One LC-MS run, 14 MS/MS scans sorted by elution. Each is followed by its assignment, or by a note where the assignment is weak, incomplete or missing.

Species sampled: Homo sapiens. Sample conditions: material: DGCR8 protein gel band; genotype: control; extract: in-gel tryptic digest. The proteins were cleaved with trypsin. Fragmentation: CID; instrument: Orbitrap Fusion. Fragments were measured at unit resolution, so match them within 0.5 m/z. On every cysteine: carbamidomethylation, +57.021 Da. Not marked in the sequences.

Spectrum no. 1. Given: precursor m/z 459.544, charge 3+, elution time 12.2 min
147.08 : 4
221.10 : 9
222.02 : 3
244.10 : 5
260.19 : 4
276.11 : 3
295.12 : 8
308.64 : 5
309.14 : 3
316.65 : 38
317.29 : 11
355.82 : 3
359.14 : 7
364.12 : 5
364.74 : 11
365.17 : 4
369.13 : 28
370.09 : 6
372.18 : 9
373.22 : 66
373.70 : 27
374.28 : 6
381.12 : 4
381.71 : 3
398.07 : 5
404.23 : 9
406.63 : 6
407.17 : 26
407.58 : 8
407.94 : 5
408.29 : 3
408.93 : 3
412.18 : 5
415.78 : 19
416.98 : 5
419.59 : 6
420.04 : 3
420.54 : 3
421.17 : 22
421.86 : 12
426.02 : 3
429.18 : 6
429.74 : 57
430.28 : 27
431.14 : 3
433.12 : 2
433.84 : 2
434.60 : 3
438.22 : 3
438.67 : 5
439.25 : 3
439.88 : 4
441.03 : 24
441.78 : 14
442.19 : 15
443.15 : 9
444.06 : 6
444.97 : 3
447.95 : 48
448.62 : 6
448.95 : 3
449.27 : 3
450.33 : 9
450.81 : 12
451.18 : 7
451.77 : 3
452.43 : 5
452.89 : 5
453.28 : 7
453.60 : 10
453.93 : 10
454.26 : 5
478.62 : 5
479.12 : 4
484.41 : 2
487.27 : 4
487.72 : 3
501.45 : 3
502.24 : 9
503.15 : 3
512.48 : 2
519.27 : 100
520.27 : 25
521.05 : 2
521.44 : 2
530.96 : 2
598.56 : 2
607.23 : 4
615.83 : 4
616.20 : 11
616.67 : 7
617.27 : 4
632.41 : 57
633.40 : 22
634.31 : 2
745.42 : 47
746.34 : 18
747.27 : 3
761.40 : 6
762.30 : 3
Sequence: KDEENELDQEK (secure, 99%)
Mods: none
Calculated monoisotopic mass: 1375.6103 Da
Explained intensity: 46%
Precursor neutral mass: 1375.610 Da
Peak annotations: 147.08: y1 | 244.10: b2 | 276.11: y2 | 316.65: y5^2 | 372.18: y6-H2O^2 | 373.22: b3 or b6^2 | 404.23: y3 | 429.74: b7^2 | 453.93: parent-H2O^3 | 502.24: b4 | 503.15: b4+i | 519.27: y4 | 520.27: y4+i | 616.20: b5 or b10^2 | 632.41: y5 | 633.40: y5+i | 745.42: b6 | 746.34: b6+i | 761.40: y6 | 762.30: y6+i

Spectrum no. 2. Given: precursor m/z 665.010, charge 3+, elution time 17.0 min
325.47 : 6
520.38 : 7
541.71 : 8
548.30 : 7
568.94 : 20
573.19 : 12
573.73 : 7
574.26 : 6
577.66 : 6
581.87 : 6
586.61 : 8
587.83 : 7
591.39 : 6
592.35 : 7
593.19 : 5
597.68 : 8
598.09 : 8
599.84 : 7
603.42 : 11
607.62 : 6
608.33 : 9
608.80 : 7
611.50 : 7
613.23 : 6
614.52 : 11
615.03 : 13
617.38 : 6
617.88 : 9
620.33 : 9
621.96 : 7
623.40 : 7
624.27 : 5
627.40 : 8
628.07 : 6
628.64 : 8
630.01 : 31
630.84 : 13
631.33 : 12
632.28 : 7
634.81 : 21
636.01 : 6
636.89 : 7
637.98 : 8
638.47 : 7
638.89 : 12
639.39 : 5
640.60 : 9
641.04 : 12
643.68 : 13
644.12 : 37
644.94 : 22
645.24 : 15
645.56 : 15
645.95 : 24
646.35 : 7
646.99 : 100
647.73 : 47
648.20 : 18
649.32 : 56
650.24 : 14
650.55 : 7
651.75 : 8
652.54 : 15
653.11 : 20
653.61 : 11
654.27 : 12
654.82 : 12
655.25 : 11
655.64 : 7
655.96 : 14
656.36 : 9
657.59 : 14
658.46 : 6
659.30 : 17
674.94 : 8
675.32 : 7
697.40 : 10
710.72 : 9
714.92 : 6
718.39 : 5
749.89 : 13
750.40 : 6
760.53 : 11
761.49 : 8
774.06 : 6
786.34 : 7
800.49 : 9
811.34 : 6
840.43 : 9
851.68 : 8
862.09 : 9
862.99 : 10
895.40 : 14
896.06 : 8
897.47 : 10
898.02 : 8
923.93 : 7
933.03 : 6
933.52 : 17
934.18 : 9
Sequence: KAAPTEVLSM(ox)TAQPGPGHGK (probable, 90%)
Mods: oxidation on M10
Calculated monoisotopic mass: 1992.0099 Da
Explained intensity: 14%
Precursor neutral mass: 1992.008 Da
Peak annotations: 631.33: y7-H2O | 649.32: y7 | 650.24: y7+i | 659.30: parent-H2O^3 | 697.40: b7 | 749.89: b15^2 | 862.09: y17^2 | 895.40: b18^2 | 897.47: b9 or y18^2 | 933.03: y19^2

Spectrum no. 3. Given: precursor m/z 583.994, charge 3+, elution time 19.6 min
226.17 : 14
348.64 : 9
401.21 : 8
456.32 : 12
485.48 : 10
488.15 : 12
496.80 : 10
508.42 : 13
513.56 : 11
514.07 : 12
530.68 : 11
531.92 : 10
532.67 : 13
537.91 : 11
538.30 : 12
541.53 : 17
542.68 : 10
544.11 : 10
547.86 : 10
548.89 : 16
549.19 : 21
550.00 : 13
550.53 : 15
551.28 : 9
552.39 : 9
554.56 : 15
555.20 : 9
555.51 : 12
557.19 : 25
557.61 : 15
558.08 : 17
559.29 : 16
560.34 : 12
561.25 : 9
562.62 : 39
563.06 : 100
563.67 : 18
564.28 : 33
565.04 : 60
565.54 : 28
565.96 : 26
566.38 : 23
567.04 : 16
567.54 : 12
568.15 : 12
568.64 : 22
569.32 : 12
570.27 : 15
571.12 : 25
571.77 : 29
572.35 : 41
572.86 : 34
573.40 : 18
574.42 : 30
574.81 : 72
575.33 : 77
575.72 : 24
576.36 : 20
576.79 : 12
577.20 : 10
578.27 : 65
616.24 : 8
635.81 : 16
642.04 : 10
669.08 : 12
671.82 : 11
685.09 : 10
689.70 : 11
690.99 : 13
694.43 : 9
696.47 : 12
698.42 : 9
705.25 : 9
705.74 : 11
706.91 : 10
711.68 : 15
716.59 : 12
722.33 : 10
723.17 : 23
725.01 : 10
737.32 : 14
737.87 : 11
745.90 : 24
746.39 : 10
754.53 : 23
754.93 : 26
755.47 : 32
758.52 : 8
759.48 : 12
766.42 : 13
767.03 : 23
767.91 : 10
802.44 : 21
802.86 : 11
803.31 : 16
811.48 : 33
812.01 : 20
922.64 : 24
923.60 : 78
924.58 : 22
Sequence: KLLQM(ox)QPAQHGEIIK (probable, 90%)
Mods: oxidation on M5
Calculated monoisotopic mass: 1748.9607 Da
Explained intensity: 11%
Precursor neutral mass: 1748.960 Da
Peak annotations: 496.80: y9^2 | 578.27: parent-H2O^3 | 696.47: y6 | 698.42: y12^2 | 745.90: b13^2 or y13-H2O^2 | 754.93: y13^2 | 758.52: b6 | 802.44: b14^2 or y14-H2O^2 | 811.48: y14^2

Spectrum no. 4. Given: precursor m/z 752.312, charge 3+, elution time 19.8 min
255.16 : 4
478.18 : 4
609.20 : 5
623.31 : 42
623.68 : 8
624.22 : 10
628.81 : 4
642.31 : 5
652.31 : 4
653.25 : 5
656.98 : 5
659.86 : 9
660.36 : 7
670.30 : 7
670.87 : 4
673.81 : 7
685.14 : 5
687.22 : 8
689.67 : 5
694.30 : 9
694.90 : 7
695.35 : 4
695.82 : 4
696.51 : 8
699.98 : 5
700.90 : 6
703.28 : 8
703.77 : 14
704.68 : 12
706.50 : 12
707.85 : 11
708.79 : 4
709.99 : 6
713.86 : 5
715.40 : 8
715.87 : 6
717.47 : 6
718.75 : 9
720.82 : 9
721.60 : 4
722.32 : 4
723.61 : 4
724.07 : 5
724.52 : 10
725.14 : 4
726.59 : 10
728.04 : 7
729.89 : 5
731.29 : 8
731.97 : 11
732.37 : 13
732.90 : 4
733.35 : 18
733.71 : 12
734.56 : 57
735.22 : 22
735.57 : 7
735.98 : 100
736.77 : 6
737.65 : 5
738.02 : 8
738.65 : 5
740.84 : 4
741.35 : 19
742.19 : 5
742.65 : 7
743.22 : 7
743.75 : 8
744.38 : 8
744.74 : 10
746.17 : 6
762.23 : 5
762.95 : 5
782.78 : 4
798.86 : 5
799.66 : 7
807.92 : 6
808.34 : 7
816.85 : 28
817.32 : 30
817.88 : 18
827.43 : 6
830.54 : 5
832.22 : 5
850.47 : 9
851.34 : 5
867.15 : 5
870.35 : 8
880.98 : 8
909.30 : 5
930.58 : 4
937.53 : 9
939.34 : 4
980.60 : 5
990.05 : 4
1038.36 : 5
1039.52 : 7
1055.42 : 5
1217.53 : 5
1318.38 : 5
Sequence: YGGDSDHPSDGETSVQPMM(ox)TK (uncertain, 45%); YGGDSDHPSDGETSVQPM(ox)MTK (uncertain, 45%)
Precursor neutral mass: 2253.914 Da
Peak annotations, taking the likeliest candidate: 623.31: y5 | 659.86: b13^2 | 670.30: y12^2 | 694.30: b14-H2O^2 | 703.28: b14^2 | 713.86: y13^2 | 732.37: b7 | 733.35: y6-H2O | 817.32: b16^2 | 850.47: y7 | 851.34: y7+i | 937.53: y8 | 1217.53: b12

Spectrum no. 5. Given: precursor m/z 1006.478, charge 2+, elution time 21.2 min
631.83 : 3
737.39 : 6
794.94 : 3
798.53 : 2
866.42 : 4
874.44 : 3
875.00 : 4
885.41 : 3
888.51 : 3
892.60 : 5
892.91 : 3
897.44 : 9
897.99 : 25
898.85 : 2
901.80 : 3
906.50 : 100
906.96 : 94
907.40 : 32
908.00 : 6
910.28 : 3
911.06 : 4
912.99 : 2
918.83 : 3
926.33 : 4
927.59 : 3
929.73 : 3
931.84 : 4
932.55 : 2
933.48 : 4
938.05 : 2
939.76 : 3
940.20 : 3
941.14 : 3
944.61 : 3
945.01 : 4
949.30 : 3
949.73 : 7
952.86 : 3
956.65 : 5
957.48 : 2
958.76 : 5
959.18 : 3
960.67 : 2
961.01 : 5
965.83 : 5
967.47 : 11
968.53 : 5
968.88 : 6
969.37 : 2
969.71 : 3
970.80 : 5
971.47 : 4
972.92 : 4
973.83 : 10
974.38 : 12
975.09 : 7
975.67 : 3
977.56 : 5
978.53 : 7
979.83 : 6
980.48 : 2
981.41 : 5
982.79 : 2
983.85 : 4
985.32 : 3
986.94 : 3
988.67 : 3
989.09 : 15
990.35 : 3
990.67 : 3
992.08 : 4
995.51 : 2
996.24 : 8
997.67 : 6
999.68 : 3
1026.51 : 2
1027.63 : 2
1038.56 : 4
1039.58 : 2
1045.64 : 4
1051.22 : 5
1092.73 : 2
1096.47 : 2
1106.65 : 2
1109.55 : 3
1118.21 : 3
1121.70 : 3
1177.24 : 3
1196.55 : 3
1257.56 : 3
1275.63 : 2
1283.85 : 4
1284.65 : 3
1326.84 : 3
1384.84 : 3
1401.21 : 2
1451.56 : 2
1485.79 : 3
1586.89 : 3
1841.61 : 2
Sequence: TVPGATTTSSAATETM(ox)ENVK (secure, 99%)
Mods: oxidation on M16
Calculated monoisotopic mass: 2010.9416 Da
Explained intensity: 28%
Precursor neutral mass: 2010.941 Da
Peak annotations: 737.39: y6 | 798.53: b9-H2O | 866.42: y7 | 885.41: b10-H2O | 897.44: y18-H2O^2 | 906.50: y18^2 | 967.47: y8 | 968.53: y8+i | 974.38: b11 | 1038.56: y9 | 1039.58: y9+i | 1045.64: b12 | 1109.55: y10 | 1196.55: y11 | 1257.56: b14-H2O | 1275.63: b14 | 1485.79: y14

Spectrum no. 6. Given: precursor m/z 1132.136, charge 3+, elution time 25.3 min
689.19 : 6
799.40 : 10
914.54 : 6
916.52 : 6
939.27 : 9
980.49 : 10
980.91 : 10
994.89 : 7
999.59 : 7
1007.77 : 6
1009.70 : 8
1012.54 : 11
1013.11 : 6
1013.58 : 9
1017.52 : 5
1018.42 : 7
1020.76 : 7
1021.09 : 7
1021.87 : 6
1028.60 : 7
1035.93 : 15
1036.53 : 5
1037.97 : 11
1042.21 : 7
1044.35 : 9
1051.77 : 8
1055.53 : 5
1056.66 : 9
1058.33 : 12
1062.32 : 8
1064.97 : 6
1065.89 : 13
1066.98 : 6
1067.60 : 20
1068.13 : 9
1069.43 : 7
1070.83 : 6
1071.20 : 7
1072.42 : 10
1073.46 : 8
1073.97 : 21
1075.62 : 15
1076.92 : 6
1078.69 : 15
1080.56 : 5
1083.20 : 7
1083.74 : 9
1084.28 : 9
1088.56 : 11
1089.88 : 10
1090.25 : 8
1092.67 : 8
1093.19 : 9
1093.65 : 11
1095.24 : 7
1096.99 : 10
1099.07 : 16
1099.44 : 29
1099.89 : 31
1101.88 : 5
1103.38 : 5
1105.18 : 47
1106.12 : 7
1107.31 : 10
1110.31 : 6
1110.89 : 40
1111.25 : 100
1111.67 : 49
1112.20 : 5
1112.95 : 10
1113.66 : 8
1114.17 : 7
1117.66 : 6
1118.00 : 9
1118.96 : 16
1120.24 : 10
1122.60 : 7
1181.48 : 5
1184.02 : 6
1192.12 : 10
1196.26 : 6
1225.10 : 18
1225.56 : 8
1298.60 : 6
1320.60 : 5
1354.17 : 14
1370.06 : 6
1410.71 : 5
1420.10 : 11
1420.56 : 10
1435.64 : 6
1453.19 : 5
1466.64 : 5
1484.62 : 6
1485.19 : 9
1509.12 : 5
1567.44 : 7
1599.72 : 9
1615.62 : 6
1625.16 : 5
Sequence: VPTEENEM(ox)SSEADM(ox)ECLNQRPPENPDTDK (probable, 90%)
Mods: oxidation on M8 and oxidation on M14
Calculated monoisotopic mass: 3393.3919 Da
Explained intensity: 19%
Precursor neutral mass: 3393.386 Da
Peak annotations: 689.19: y6 | 799.40: b7 | 980.49: y16^2 | 1012.54: y9 | 1037.97: y17^2 | 1099.44: y28^3 | 1103.38: b10-NH3 | 1105.18: b19-H2O^2 | 1181.48: y20^2 | 1192.12: b20^2 | 1225.10: y21^2 | 1298.60: y22^2 | 1320.60: b12 | 1420.10: y24^2 | 1435.64: b13 | 1484.62: y25^2 | 1599.72: y27^2

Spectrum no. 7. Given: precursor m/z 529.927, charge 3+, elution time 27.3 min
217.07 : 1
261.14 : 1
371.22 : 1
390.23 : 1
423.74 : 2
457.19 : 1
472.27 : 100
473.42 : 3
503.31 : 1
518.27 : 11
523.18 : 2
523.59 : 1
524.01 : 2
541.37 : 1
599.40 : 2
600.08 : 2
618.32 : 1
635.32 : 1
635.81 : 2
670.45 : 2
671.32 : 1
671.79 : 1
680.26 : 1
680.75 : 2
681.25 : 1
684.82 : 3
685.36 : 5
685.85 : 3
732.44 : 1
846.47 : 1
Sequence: VQALEEANNDLENK isolated at M+1 (probable, 90%)
Mods: none
Calculated monoisotopic mass: 1585.7584 Da
Explained intensity: 2%
Precursor neutral mass: 1586.759 Da (M+1 peak)
Peak annotations: 670.45: b6 | 671.32: b6+i

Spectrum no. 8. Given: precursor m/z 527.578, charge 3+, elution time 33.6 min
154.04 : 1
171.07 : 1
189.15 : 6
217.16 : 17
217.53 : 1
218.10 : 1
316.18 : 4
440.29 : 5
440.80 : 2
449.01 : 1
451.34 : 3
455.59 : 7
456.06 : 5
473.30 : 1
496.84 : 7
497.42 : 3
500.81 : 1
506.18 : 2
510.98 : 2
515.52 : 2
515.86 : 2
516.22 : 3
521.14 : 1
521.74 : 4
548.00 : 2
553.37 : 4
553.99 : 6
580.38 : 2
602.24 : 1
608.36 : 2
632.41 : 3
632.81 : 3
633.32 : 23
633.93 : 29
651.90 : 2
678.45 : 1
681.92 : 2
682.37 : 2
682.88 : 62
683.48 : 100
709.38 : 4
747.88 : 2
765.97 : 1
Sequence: SEVCILHEYM(ox)QR (probable, 90%)
Mods: oxidation on M10
Calculated monoisotopic mass: 1579.7123 Da
Explained intensity: 39%
Precursor neutral mass: 1579.712 Da
Peak annotations: 189.15: a2 | 217.16: b2 | 316.18: b3 | 440.29: y6^2 | 496.84: y7^2 | 521.74: parent-H2O^3 | 553.37: y8^2 | 633.32: y9^2 | 682.88: y10^2

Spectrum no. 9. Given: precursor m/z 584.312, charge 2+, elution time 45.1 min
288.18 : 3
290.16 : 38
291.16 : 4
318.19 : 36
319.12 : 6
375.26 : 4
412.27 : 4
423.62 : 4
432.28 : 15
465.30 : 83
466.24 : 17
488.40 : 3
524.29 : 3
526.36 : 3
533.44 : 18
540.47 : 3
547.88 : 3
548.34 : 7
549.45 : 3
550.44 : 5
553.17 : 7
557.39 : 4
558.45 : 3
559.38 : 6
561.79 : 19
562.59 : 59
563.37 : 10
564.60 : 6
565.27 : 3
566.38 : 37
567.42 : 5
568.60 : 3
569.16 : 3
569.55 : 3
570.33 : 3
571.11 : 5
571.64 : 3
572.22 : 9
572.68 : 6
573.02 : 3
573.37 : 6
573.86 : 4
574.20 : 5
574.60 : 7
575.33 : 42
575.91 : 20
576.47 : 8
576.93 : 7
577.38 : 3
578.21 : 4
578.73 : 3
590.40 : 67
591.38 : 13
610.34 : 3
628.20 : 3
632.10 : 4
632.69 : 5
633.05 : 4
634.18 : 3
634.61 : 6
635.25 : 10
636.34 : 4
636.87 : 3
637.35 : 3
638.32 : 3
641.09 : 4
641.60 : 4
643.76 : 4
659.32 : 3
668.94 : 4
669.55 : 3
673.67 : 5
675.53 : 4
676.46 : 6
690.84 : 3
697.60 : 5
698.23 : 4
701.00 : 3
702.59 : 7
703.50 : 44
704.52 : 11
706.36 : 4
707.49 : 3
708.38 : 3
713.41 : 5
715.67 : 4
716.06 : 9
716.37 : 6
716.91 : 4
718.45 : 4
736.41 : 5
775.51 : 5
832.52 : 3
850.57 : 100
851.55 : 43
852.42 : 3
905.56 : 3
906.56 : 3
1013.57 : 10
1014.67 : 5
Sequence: none found
Precursor neutral mass: 1166.609 Da

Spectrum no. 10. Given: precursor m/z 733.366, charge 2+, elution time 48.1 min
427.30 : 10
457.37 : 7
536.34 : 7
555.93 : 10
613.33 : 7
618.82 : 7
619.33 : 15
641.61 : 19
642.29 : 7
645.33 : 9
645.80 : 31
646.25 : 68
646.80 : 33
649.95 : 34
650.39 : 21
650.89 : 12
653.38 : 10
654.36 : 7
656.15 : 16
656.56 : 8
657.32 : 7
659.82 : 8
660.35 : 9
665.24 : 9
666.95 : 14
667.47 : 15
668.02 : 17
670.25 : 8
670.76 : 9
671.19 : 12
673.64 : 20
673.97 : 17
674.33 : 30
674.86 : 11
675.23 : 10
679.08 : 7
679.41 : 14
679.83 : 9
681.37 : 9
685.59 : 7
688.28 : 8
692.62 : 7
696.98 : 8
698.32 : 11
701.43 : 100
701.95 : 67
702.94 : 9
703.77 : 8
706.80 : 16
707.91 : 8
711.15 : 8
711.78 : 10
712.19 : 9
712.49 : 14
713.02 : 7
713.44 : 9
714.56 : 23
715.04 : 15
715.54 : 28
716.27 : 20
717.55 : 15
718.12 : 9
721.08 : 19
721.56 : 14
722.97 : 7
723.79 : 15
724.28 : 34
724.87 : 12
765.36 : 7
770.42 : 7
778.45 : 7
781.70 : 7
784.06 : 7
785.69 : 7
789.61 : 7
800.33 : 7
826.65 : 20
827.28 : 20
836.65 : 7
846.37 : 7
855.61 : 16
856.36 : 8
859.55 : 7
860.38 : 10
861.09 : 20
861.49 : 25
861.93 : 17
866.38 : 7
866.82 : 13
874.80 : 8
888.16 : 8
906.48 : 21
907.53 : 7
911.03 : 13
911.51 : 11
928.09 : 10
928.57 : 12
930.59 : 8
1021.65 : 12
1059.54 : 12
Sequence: (pyro)-QAYVDKLEELM(ox)K (probable, 85%)
Mods: cyclisation to pyroglutamate on the N-terminus and oxidation on M11
Calculated monoisotopic mass: 1464.7170 Da
Explained intensity: 9%
Precursor neutral mass: 1464.717 Da
Peak annotations: 536.34: y4 | 665.24: y5 | 670.25: b6-H2O | 688.28: b6 | 724.28: parent-H2O^2 | 778.45: y6 | 906.48: y7 | 907.53: y7+i | 930.59: b8 | 1021.65: y8 | 1059.54: b9

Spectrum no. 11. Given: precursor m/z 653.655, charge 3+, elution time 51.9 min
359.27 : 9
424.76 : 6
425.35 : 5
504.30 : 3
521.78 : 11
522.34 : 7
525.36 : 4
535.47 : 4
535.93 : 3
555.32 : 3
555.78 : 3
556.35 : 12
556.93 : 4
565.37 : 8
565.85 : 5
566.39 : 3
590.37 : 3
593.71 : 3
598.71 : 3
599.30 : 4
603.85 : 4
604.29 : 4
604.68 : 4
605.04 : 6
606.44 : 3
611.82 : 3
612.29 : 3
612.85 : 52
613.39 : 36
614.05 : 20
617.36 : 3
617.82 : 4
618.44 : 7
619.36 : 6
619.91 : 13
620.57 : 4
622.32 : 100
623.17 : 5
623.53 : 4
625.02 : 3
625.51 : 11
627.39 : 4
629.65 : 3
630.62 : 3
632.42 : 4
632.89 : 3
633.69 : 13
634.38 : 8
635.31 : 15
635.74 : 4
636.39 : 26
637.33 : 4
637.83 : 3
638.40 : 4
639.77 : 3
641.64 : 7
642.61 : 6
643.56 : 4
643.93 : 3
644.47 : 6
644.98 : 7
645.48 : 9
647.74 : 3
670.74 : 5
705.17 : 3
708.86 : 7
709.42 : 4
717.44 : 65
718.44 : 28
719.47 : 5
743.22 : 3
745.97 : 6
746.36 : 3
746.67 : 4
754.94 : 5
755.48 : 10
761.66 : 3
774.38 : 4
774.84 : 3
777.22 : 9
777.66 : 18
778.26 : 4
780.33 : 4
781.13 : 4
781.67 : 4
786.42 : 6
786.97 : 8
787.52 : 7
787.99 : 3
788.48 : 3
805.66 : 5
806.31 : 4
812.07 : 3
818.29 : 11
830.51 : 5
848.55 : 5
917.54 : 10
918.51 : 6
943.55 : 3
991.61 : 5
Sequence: none found
Precursor neutral mass: 1957.943 Da

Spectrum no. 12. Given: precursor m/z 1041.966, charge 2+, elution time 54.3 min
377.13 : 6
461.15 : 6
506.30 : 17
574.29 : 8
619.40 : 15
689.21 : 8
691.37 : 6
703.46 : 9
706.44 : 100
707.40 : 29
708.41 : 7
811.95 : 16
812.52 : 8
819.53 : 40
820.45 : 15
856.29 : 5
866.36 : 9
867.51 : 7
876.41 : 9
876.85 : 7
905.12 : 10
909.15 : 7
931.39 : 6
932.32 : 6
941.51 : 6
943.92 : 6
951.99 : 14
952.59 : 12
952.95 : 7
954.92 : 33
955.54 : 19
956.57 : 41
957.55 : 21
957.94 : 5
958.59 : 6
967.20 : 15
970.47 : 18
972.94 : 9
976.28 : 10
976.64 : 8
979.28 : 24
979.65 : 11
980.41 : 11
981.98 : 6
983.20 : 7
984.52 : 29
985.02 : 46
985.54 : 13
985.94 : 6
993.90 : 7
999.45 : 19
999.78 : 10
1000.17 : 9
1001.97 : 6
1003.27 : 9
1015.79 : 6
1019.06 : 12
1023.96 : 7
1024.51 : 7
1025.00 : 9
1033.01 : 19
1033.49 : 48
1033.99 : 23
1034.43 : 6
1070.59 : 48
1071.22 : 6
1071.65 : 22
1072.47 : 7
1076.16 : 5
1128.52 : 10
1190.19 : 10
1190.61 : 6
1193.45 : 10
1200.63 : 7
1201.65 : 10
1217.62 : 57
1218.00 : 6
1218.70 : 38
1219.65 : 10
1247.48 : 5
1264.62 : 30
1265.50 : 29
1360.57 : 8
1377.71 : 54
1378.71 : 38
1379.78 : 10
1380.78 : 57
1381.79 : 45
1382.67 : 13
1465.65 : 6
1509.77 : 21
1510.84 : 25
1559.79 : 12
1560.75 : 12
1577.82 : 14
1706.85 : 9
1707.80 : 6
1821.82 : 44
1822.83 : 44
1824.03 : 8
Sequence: DSEELEYFNHISIEDSR (secure, 99%)
Mods: none
Calculated monoisotopic mass: 2081.9178 Da
Explained intensity: 56%
Precursor neutral mass: 2081.917 Da
Peak annotations: 377.13: y3 | 461.15: b4 | 506.30: y4 | 574.29: b5 | 619.40: y5 | 703.46: b6 | 706.44: y6 | 707.40: y6+i | 811.95: y13^2 | 819.53: y7 | 820.45: y7+i | 866.36: b7 | 876.41: y14^2 | 954.92: b16^2 | 956.57: y8 | 957.55: y8+i | 984.52: y16^2 | 1033.01: parent-H2O^2 | 1070.59: y9 | 1200.63: y10-NH3 | 1217.62: y10 | 1247.48: b10-NH3 | 1264.62: b10 | 1265.50: b10+i | 1360.57: b11-NH3 | 1377.71: b11 | 1378.71: b11+i | 1380.78: y11 | 1381.79: y11+i | 1509.77: y12 | 1559.79: b13-H2O | 1577.82: b13 | 1706.85: b14 | 1707.80: b14+i | 1821.82: b15 | 1822.83: b15+i

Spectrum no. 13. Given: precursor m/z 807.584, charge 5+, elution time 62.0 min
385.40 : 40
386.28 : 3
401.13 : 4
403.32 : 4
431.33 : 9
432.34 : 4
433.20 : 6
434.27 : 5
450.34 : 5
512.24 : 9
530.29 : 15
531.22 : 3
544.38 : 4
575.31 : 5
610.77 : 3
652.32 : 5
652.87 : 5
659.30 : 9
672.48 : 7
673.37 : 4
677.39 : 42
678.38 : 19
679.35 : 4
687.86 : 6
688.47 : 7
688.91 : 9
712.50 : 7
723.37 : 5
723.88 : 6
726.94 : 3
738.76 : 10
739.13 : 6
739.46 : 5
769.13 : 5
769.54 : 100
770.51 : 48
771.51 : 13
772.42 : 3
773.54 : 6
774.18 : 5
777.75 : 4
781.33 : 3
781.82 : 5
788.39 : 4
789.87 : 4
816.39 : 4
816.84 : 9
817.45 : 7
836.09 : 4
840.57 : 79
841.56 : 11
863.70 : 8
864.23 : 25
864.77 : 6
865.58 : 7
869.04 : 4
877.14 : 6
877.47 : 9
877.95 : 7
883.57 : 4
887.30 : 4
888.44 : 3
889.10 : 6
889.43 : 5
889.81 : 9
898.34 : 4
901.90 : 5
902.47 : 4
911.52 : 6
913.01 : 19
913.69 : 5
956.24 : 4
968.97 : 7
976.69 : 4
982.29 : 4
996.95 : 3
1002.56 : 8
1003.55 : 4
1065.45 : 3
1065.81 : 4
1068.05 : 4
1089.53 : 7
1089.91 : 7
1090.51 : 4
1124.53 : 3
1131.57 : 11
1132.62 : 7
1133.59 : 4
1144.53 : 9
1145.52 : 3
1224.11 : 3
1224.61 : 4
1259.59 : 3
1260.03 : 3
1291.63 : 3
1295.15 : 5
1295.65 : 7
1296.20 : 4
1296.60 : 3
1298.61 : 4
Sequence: SAELEFPLDEPDSM(ox)GADPGPPDEKDPLGAEAAPGALGQVK (probable, 85%)
Mods: oxidation on M14
Calculated monoisotopic mass: 4032.8786 Da
Explained intensity: 50%
Precursor neutral mass: 4032.884 Da
Peak annotations: 385.40: y8^2 | 431.33: y4 | 512.24: b5-H2O | 530.29: b5 | 531.22: b5+i | 544.38: y5 | 659.30: b6-H2O | 672.48: y7 | 673.37: y7+i | 677.39: b6 | 678.38: b6+i | 769.54: y8 | 770.51: y8+i | 840.57: y9 | 841.56: y9+i | 911.52: y10 | 1002.56: b9 | 1003.55: b9+i | 1131.57: b10 | 1132.62: b10+i

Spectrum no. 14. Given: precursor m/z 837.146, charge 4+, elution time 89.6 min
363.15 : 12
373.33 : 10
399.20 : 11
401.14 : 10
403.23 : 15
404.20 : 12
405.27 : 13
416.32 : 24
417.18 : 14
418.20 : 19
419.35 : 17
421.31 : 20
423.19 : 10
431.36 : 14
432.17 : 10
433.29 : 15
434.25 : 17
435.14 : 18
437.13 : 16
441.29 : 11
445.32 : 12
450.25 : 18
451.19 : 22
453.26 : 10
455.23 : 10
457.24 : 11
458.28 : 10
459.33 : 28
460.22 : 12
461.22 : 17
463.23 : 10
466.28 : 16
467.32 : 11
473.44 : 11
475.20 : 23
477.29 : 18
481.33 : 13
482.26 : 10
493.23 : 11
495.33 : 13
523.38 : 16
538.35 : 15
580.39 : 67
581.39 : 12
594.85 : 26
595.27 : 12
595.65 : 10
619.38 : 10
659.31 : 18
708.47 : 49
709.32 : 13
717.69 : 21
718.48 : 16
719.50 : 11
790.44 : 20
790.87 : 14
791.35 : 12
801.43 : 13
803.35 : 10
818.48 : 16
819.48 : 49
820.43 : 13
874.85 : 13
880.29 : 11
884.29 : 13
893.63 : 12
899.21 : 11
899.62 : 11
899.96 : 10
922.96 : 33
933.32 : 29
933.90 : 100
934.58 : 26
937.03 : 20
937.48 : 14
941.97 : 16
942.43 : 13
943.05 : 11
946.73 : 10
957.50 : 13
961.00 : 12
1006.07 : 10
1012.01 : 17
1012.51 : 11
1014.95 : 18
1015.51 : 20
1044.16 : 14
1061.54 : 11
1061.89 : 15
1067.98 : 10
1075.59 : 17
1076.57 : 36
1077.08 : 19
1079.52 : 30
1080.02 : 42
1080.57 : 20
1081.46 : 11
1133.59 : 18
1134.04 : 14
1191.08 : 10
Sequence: RVEYAVLDELEDFTDNLELDEEGAGGFTAK (secure, 99%)
Mods: none
Calculated monoisotopic mass: 3344.5572 Da
Explained intensity: 22%
Precursor neutral mass: 3344.555 Da
Peak annotations: 466.28: y4 | 523.38: y5 | 580.39: y6 | 581.39: y6+i | 619.38: b5 | 708.47: y8 | 709.32: y8+i | 819.48: y9-H2O | 820.43: y9-H2O+i | 957.50: y18^2 | 1012.01: b17^2 | 1014.95: y19^2 | 1075.59: b9 | 1076.57: b18^2 | 1079.52: y20^2